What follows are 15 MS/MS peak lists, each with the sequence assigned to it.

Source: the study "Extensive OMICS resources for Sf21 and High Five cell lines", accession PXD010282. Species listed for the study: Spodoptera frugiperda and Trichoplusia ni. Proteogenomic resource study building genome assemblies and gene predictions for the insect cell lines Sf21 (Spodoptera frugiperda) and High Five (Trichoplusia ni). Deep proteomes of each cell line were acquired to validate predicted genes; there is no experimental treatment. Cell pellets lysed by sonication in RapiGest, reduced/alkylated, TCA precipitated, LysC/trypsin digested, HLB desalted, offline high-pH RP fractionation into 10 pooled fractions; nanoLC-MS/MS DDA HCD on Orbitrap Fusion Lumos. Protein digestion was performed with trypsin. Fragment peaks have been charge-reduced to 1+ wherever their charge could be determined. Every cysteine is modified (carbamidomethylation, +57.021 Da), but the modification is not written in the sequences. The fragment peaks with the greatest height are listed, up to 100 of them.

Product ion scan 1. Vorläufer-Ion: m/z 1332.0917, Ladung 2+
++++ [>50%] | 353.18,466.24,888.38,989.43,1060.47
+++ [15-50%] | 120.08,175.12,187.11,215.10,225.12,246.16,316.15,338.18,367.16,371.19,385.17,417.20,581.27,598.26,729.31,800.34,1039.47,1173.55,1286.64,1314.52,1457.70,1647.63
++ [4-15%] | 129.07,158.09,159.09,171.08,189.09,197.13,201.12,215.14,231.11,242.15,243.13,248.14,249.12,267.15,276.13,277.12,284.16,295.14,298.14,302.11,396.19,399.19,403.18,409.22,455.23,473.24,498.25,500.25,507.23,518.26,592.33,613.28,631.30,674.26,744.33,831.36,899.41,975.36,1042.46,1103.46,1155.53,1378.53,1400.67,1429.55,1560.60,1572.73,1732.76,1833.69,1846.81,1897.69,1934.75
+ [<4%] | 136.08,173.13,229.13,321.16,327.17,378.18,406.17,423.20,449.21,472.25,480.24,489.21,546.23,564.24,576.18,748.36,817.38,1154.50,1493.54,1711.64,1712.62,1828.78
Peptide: DVTSLDWNCDGNLLATGSYDGYAR (99%)
Modified residues: only the fixed ones; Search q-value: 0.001; Order taken from the database: D1-V2, L5-D6
Fragment matches:
175.12  y1
246.16  y2
409.22  y3
466.24  y4
581.27  y5
744.33  y6
831.36  y7
888.38  y8
989.43  y9
1060.47  y10
1173.55  y11
1286.64  y12
1400.67  y13
1457.70  y14
1572.73  y15
1732.76  y16
1846.81  y17
215.10  b2
316.15  b3
403.18  b4
631.30  b6
817.38  b7
158.09  y1-NH3
229.13  y2-NH3
449.21  y4-NH3
564.24  y5-NH3
1042.46  y10-H2O
1155.53  y11-H2O
1828.78  y17-H2O
298.14  b3-H2O
385.17  b4-H2O
498.25  b5-H2O
613.28  b6-H2O
187.11  a2
171.08  internal-TS-H2O
173.13  internal-VT-CO
189.09  internal-TS
201.12  internal-VT
302.11  internal-DW
417.20  internal-TSLD
576.18  internal-DWNC
136.08  Y immonium
159.09  W immonium

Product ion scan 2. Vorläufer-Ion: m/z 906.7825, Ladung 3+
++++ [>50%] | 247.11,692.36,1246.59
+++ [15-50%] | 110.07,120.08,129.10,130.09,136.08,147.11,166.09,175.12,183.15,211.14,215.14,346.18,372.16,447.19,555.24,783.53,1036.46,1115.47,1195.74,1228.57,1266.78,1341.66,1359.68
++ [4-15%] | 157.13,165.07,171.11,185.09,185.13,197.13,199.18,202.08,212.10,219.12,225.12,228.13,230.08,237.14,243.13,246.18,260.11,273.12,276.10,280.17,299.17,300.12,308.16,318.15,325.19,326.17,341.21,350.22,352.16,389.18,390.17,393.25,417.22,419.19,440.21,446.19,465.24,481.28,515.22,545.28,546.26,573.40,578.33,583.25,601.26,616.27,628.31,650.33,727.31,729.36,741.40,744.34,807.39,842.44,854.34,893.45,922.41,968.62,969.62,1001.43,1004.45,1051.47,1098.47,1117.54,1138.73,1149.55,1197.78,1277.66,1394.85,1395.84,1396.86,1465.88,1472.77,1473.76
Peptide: ELM(+15.99)QTYDVHILLPLNDDPSDFVK (99%)
Modified residues: oxidation on M3; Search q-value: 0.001; Order taken from the database: E1-L2, Q4-I10, L12-P13, P18-D20
Fragment matches:
147.11  y1
246.18  y2
393.25  y3
197.13  y3 2+
692.36  y6
807.39  y7
922.41  y8
1036.46  y9
1149.55  y10
243.13  b2
390.17  b3
1246.59  b10
1359.68  b11
129.10  y1-H2O
130.09  y1-NH3
225.12  b2-H2O
372.16  b3-H2O
601.26  b5-H2O
1115.47  b9-H2O
1228.57  b10-H2O
1341.66  b11-H2O
215.14  a2
300.12  internal-DPS
325.19  internal-PLN
350.22  internal-VHI
352.16  internal-DVH
389.18  internal-LM(+15.99)Q
440.21  internal-PLND
447.19  internal-PSDF
465.24  internal-DVHI
515.22  internal-YDVH
555.24  internal-PLNDD
110.07  H immonium
120.08  F immonium
136.08  Y immonium

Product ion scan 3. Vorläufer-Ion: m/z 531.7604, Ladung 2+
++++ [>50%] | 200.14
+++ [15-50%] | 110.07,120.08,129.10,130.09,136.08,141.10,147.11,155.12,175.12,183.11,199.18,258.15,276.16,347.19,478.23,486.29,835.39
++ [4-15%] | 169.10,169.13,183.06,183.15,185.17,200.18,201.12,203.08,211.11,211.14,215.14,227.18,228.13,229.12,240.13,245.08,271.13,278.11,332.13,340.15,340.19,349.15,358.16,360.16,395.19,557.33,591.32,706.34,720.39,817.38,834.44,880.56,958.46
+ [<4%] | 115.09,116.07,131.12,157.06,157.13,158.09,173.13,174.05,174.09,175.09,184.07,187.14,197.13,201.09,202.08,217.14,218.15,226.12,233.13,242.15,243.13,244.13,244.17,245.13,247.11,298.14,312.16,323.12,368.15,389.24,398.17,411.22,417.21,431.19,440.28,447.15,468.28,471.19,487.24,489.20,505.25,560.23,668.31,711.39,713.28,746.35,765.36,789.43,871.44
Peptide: NIEDIMAEK (99%)
Modified residues: none; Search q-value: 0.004; Order taken from the database: N1-I2
Fragment matches:
147.11  y1
276.16  y2
347.19  y3
478.23  y4
591.32  y5
706.34  y6
835.39  y7
228.13  b2
129.10  y1-H2O
130.09  y1-NH3
258.15  y2-H2O
817.38  y7-H2O
211.11  b2-NH3
340.15  b3-NH3
200.14  a2
332.13  internal-MAE
358.16  internal-IED
360.16  internal-DIM
431.19  internal-DIMA
489.20  internal-EDIM

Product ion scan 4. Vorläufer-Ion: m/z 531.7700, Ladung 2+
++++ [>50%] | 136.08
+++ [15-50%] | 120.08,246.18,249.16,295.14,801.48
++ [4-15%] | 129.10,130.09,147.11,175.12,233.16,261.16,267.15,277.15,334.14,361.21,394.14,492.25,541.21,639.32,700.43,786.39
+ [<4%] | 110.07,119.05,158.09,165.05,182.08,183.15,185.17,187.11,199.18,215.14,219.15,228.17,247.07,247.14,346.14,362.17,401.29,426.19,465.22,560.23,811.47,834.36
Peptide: YLFFMDVK (99%)
Modified residues: none; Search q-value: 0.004; Order taken from the database: Y1-L2
Fragment matches:
147.11  y1
246.18  y2
361.21  y3
492.25  y4
639.32  y5
786.39  y6
277.15  b2
129.10  y1-H2O
130.09  y1-NH3
228.17  y2-H2O
249.16  a2
233.16  internal-LF-CO
247.07  internal-MD
261.16  internal-LF
267.15  internal-FF-CO
295.14  internal-FF
346.14  internal-MDV
394.14  internal-FMD
426.19  internal-FFM
541.21  internal-FFMD
120.08  F immonium
136.08  Y immonium

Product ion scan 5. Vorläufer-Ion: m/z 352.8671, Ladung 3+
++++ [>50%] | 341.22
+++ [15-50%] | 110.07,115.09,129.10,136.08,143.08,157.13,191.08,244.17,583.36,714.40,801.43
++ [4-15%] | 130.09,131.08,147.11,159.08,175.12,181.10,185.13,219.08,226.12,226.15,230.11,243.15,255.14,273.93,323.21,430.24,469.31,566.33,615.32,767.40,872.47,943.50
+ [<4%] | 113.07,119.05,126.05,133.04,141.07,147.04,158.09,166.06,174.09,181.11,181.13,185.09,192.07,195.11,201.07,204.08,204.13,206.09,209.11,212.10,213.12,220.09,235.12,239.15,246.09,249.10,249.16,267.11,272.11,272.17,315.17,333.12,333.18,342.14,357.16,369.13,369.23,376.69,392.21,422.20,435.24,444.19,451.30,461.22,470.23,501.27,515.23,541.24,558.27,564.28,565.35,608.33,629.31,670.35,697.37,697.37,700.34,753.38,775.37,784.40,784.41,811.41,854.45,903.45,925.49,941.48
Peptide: LAASMNKPPK (99%)
Modified residues: none; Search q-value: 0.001; Order taken from the database: none
Fragment matches:
147.11  y1
244.17  y2
341.22  y3
469.31  y4
583.36  y5
714.40  y6
801.43  y7
872.47  y8
943.50  y9
185.13  b2
129.10  y1-H2O
130.09  y1-NH3
226.15  y2-H2O
323.21  y3-H2O
451.30  y4-H2O
566.33  y5-NH3
697.37  y6-NH3
784.40  y7-NH3
392.21  y7-H2O 2+
854.45  y8-H2O
925.49  y9-H2O
157.13  a2
115.09  internal-AA-CO
131.08  internal-AS-CO
141.07  internal-AS-H2O
143.08  internal-AA
159.08  internal-AS
191.08  internal-SM-CO
195.11  internal-PP
201.07  internal-SM-H2O
212.10  internal-AAS-H2O
219.08  internal-SM
230.11  internal-AAS
243.15  internal-NK
246.09  internal-MN
333.12  internal-SMN
461.22  internal-SMNK

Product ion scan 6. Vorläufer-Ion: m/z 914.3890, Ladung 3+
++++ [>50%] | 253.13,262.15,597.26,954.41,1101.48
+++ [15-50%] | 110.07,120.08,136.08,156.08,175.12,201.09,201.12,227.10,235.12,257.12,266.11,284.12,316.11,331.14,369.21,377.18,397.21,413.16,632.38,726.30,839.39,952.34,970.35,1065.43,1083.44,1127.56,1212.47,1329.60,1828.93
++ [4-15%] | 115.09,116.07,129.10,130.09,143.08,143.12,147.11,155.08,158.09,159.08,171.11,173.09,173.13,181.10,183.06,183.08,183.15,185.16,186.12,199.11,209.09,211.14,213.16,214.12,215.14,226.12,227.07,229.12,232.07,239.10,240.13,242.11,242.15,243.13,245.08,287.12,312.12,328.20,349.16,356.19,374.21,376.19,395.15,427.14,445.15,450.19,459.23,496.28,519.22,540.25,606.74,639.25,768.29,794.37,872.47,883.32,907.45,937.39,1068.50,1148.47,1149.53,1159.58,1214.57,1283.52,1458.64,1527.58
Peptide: HM(+15.99)QPEEDSLEAEDLFDLEGYDSR (99%)
Modified residues: oxidation on M2; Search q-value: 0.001; Order taken from the database: H1-Q3, P4-E5, G19-Y20
Fragment matches:
175.12  y1
262.15  y2
377.18  y3
597.26  y5
726.30  y6
839.39  y7
954.41  y8
1101.48  y9
1214.57  y10
1329.60  y11
1458.64  y12
413.16  b3
639.25  b5
768.29  b6
883.32  b7
970.35  b8
1083.44  b9
1212.47  b10
606.74  b10 2+
1283.52  b11
1527.58  b13
158.09  y1-NH3
937.39  y8-NH3
395.15  b3-H2O
952.34  b8-H2O
1065.43  b9-H2O
173.09  internal-EA-CO
173.13  internal-SL-CO
183.08  internal-EA-H2O
199.11  internal-PE-CO
201.09  internal-EA
201.12  internal-SL
209.09  internal-PE-H2O
215.14  internal-LE-CO
226.12  internal-QP
227.07  internal-ED-H2O
227.10  internal-PE
229.12  internal-DL
243.13  internal-LE
245.08  internal-ED
316.11  internal-AED
376.19  internal-DLF
445.15  internal-EAED
110.07  H immonium
120.08  F immonium
136.08  Y immonium

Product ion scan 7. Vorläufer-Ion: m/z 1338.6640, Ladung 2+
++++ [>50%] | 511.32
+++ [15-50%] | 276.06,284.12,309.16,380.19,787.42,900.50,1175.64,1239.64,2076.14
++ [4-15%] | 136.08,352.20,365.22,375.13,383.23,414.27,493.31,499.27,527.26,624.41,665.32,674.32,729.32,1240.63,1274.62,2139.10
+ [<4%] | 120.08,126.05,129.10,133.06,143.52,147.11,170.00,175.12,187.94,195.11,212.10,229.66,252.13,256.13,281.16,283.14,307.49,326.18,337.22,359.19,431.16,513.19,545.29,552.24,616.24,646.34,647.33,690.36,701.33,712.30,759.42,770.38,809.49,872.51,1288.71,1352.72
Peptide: DCVYPPNAFFLIPGM(+15.99)EGQLPPGIK (90%)
Modified residues: oxidation on M15; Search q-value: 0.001; Order taken from the database: D1-C2, Y4-L11, P13-E16, G17-Q18, P21-I23
Fragment matches:
147.11  y1
414.27  y4
511.32  y5
624.41  y6
809.49  y8
1239.64  y12
1352.72  y13
276.06  b2
375.13  b3
129.10  y1-H2O
1175.64  y12-CH4SO
252.13  internal-PPG
283.14  internal-PNA
309.16  internal-PPN
365.22  internal-LPPG
380.19  internal-PPNA
431.16  internal-PGM(+15.99)E
527.26  internal-PPNAF
616.24  internal-PGM(+15.99)EGQ
674.32  internal-PPNAFF
690.36  internal-PNAFFL
120.08  F immonium
136.08  Y immonium

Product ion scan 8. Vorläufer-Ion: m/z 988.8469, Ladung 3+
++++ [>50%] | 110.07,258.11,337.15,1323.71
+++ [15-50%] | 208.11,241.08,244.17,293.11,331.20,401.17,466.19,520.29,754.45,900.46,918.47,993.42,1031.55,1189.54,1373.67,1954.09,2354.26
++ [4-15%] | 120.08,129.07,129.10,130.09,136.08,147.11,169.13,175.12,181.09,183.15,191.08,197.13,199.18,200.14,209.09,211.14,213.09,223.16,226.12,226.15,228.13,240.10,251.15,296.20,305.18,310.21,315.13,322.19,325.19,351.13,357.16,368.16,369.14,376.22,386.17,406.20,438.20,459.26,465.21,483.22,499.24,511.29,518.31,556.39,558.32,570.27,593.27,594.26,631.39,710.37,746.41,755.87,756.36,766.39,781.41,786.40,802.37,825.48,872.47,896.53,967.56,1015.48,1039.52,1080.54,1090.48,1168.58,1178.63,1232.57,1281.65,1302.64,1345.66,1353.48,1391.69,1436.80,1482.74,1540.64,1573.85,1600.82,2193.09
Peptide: QPQEQPSTDPVLAHLPMQAAAPVVQSPK (99%)
Modified residues: none; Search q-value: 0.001; Order taken from the database: Q1-P2, Q3-E4, P6-D9, P10-A13, P16-Q18, P22-V23
Fragment matches:
147.11  y1
244.17  y2
331.20  y3
459.26  y4
558.32  y5
754.45  y7
825.48  y8
896.53  y9
967.56  y10
1323.71  y13
1436.80  y14
1573.85  y15
1954.09  y19
2354.26  y23
226.12  b2
483.22  b4
1391.69  b13
129.10  y1-H2O
130.09  y1-NH3
226.15  y2-H2O
208.11  b2-H2O
209.09  b2-NH3
337.15  b3-NH3
465.21  b4-H2O
466.19  b4-NH3
593.27  b5-H2O
594.26  b5-NH3
1090.48  b10-H2O
1189.54  b11-H2O
1302.64  b12-H2O
1373.67  b13-H2O
755.87  b14-H2O 2+
756.36  b14-NH3 2+
2193.09  b21-H2O
169.13  internal-PV-CO
183.15  internal-LP-CO
197.13  internal-PV
200.14  internal-VQ-CO
211.14  internal-LP
213.09  internal-DP
223.16  internal-HL-CO
228.13  internal-VQ
240.10  internal-QE-H2O
251.15  internal-HL
258.11  internal-QE
296.20  internal-PVV
310.21  internal-PVL
322.19  internal-LAH
357.16  internal-PMQ
368.16  internal-QEQ-H2O
386.17  internal-QEQ
401.17  internal-PSTD
499.24  internal-PMQAA
511.29  internal-PVVQS
518.31  internal-PVLAH
570.27  internal-PMQAAA
631.39  internal-PVLAHL
110.07  H immonium

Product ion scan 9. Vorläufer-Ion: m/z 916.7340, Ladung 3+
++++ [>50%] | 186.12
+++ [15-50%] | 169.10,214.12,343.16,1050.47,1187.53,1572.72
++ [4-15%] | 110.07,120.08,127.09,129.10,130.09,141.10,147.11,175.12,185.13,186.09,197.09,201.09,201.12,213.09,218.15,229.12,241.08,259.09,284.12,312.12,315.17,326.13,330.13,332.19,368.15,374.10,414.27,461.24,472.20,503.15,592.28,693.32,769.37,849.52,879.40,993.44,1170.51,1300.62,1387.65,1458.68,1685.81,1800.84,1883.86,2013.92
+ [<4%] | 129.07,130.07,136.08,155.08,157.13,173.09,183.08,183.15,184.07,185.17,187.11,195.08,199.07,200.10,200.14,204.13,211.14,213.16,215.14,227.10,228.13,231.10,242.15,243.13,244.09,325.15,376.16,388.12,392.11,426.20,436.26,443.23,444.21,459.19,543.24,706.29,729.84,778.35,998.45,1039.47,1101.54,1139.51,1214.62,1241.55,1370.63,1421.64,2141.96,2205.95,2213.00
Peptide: NVEEAEEM(+15.99)DINASLHGNWTMENAK (99%)
Modified residues: oxidation on M8; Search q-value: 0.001; Order taken from the database: N1-V2, E6-M8
Fragment matches:
147.11  y1
218.15  y2
332.19  y3
461.24  y4
592.28  y5
693.32  y6
879.40  y7
993.44  y8
1050.47  y9
1187.53  y10
1300.62  y11
1387.65  y12
1458.68  y13
729.84  y13 2+
1572.72  y14
1685.81  y15
1800.84  y16
2205.95  y19
214.12  b2
343.16  b3
472.20  b4
543.24  b5
129.10  y1-H2O
130.09  y1-NH3
200.14  y2-H2O
201.12  y2-NH3
443.23  y4-H2O
444.21  y4-NH3
778.35  y14-NH3 2+
1883.86  y17-CH4SO
2141.96  y19-CH4SO
2213.00  y20-CH4SO
197.09  b2-NH3
325.15  b3-H2O
326.13  b3-NH3
186.12  a2
315.17  a3
173.09  internal-EA-CO
183.08  internal-EA-H2O
186.09  internal-NA
201.09  internal-EA
228.13  internal-IN
229.12  internal-VE
231.10  internal-EE-CO
241.08  internal-EE-H2O
244.09  internal-EN
259.09  internal-EE
312.12  internal-EEA-H2O
330.13  internal-EEA
374.10  internal-EM(+15.99)D-H2O
376.16  internal-M(+15.99)DI
392.11  internal-EM(+15.99)D
110.07  H immonium

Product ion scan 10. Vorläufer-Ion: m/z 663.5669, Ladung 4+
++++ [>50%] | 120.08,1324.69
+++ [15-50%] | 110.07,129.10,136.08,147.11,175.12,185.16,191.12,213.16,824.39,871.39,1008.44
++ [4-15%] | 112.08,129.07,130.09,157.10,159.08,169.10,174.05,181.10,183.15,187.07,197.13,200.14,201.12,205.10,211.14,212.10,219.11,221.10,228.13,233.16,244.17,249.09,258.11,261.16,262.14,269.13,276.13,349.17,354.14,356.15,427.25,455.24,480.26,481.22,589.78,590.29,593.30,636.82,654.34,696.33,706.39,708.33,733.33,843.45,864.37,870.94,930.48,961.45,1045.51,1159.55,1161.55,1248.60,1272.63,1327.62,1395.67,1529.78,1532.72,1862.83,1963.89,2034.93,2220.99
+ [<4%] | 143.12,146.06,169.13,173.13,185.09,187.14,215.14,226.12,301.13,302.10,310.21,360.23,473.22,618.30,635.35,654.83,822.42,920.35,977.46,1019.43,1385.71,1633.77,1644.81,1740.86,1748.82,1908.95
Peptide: VLFAGEATDNTHFSTVHGATDTGFR (99%)
Modified residues: none; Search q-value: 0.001; Order taken from the database: V1-L2, G5-E6, T8-N10, S14-V16, G18-A19, T20-D21, T22-F24
Fragment matches:
175.12  y1
480.26  y4
696.33  y6
824.39  y8
961.45  y9
1248.60  y12
1395.67  y13
1532.72  y14
1633.77  y15
1963.89  y18
2034.93  y19
2220.99  y21
213.16  b2
360.23  b3
185.16  a2
258.11  internal-AGE
276.13  internal-FAG
473.22  internal-THFS
110.07  H immonium
120.08  F immonium

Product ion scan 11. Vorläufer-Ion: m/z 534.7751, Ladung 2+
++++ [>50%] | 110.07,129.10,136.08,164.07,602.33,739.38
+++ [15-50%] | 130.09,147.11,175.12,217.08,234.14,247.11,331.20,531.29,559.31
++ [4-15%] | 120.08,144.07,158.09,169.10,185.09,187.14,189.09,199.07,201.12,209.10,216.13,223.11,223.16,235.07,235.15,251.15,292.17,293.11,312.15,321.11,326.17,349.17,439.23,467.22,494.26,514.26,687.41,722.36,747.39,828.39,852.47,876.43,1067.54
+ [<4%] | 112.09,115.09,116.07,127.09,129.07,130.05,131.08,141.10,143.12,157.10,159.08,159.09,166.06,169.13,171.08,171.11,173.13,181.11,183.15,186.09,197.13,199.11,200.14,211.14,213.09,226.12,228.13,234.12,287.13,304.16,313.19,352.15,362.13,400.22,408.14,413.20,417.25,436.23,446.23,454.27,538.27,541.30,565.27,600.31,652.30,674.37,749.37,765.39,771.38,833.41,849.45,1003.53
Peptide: DTLHANLER (99%)
Modified residues: none; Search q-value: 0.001; Order taken from the database: D1-T2
Fragment matches:
175.12  y1
304.16  y2
417.25  y3
531.29  y4
602.33  y5
739.38  y6
852.47  y7
217.08  b2
467.22  b4
538.27  b5
652.30  b6
765.39  b7
158.09  y1-NH3
287.13  y2-NH3
400.22  y3-NH3
514.26  y4-NH3
722.36  y6-NH3
199.07  b2-H2O
312.15  b3-H2O
189.09  a2
439.23  a4
436.23  internal-LHAN
110.07  H immonium
112.09  R-NH3 immonium

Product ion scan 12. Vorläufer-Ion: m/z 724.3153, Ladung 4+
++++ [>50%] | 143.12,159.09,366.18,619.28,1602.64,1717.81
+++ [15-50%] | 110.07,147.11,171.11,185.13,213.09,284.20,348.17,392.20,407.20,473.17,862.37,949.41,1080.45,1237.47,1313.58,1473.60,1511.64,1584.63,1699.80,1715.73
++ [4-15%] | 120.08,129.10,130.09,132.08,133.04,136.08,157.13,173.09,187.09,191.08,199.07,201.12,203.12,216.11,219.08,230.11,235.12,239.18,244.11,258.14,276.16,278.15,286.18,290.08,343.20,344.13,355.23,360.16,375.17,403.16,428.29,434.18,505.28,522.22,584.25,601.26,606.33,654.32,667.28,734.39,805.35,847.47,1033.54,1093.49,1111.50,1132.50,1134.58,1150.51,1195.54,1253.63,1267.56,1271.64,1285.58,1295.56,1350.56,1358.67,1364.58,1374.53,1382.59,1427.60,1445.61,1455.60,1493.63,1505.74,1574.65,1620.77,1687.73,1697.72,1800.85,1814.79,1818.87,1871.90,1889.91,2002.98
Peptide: EVHPGLYHCGYCELVMSGWPDMEK (99%)
Modified residues: only the fixed ones; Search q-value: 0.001; Order taken from the database: E1-H3, P4-C9
Fragment matches:
147.11  y1
276.16  y2
407.20  y3
522.22  y4
619.28  y5
805.35  y6
862.37  y7
949.41  y8
1080.45  y9
366.18  b3
1093.49  b9
1150.51  b10
1313.58  b11
1473.60  b12
1602.64  b13
1715.73  b14
1814.79  b15
129.10  y1-H2O
130.09  y1-NH3
258.14  y2-H2O
601.26  y5-H2O
348.17  b3-H2O
1132.50  b10-H2O
1295.56  b11-H2O
1455.60  b12-H2O
1584.63  b13-H2O
1697.72  b14-H2O
201.12  a2
1285.58  a11
1445.61  a12
1574.65  a13
1687.73  a14
143.12  internal-GL-CO
171.11  internal-GL
191.08  internal-MS-CO
213.09  internal-PD
216.11  internal-GW-CO
219.08  internal-MS
244.11  internal-GW
290.08  internal-CE
344.13  internal-PDM
375.17  internal-VMSG
403.16  internal-CEL
473.17  internal-PDME
110.07  H immonium
133.04  C(cam) immonium
136.08  Y immonium
159.09  W immonium

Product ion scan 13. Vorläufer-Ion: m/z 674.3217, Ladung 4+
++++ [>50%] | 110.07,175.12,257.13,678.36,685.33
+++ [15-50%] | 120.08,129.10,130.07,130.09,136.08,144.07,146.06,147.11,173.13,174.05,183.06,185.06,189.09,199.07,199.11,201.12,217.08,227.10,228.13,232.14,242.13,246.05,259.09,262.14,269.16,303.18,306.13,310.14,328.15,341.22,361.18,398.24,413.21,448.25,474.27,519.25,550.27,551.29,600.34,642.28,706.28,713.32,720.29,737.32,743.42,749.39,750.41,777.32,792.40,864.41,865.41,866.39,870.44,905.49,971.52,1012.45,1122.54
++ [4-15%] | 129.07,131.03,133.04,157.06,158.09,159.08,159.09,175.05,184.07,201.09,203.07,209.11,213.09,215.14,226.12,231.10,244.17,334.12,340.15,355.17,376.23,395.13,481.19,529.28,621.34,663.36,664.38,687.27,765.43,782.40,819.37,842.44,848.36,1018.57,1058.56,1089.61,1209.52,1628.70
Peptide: RM(+15.99)DETGAPETVSDAEALLELHHEK (90%)
Modified residues: oxidation on M2; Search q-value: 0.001; Order taken from the database: R1-G6, P8-E15, H22-E23
Fragment matches:
147.11  y1
413.21  y3
550.27  y4
663.36  y5
792.40  y6
905.49  y7
1018.57  y8
1089.61  y9
706.28  b6
777.32  b7
129.10  y1-H2O
130.09  y1-NH3
355.17  b3-CH4SO
201.09  b3-H2O 2+
713.32  b7-CH4SO
110.07  H immonium

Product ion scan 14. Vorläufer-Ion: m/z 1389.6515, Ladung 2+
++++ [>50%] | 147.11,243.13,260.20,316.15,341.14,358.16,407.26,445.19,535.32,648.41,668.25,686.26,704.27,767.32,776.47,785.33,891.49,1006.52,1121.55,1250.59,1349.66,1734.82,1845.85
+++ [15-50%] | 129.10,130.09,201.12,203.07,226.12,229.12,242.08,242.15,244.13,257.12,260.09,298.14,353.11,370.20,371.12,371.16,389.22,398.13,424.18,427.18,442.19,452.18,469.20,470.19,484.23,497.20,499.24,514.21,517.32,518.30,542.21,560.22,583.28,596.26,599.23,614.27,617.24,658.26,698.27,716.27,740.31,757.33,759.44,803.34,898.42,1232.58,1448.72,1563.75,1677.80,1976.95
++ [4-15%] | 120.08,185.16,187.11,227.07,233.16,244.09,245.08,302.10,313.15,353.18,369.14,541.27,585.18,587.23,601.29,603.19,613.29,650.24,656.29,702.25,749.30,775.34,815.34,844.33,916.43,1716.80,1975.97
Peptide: SDLEDGSVIQGNDVVEDDDQLQFLK (99%)
Modified residues: none; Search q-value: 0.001; Order taken from the database: S1-D2
Fragment matches:
147.11  y1
260.20  y2
407.26  y3
535.32  y4
648.41  y5
776.47  y6
891.49  y7
1006.52  y8
1121.55  y9
1250.59  y10
1349.66  y11
1448.72  y12
1563.75  y13
1677.80  y14
1734.82  y15
1975.97  y17
203.07  b2
316.15  b3
445.19  b4
560.22  b5
617.24  b6
704.27  b7
803.34  b8
916.43  b9
129.10  y1-H2O
130.09  y1-NH3
517.32  y4-H2O
518.30  y4-NH3
759.44  y6-NH3
1232.58  y10-H2O
1716.80  y15-H2O
1845.85  y16-NH3
298.14  b3-H2O
427.18  b4-H2O
542.21  b5-H2O
599.23  b6-H2O
686.26  b7-H2O
785.33  b8-H2O
898.42  b9-H2O
775.34  a8
187.11  internal-SV
201.12  internal-DL-CO
226.12  internal-GSV-H2O
227.07  internal-ED-H2O
229.12  internal-DL
242.08  internal-DGS-H2O
242.15  internal-IQ
243.13  internal-LE
244.09  internal-DQ
244.13  internal-GSV
245.08  internal-ED
260.09  internal-DGS
302.10  internal-EDG
358.16  internal-DLE
389.22  internal-LQF
120.08  F immonium

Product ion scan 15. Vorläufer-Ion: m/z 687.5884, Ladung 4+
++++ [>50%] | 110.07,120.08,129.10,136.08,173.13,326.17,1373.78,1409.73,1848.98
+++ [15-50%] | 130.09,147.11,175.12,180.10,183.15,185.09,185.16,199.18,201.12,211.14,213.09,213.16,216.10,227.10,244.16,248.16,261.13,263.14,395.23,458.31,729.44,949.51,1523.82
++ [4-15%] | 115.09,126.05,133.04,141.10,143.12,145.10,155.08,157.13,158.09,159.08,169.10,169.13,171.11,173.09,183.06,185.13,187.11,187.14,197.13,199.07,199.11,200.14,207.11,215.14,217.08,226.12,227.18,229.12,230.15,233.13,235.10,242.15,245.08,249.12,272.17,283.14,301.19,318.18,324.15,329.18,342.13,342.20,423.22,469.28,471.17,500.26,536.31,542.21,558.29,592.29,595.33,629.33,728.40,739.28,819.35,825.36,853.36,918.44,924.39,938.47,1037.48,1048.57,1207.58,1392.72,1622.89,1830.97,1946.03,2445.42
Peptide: LPDEEANTITAYHEGGHAIVAYFTK (90%)
Modified residues: none; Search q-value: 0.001; Order taken from the database: L1-P2, E4-I19
Fragment matches:
147.11  y1
248.16  y2
395.23  y3
558.29  y4
629.33  y5
728.40  y6
211.14  b2
326.17  b3
129.10  y1-H2O
130.09  y1-NH3
230.15  y2-H2O
853.36  b8-NH3
183.15  a2
329.18  internal-NTI
342.13  internal-PDE
471.17  internal-PDEE
542.21  internal-PDEEA
110.07  H immonium
120.08  F immonium
136.08  Y immonium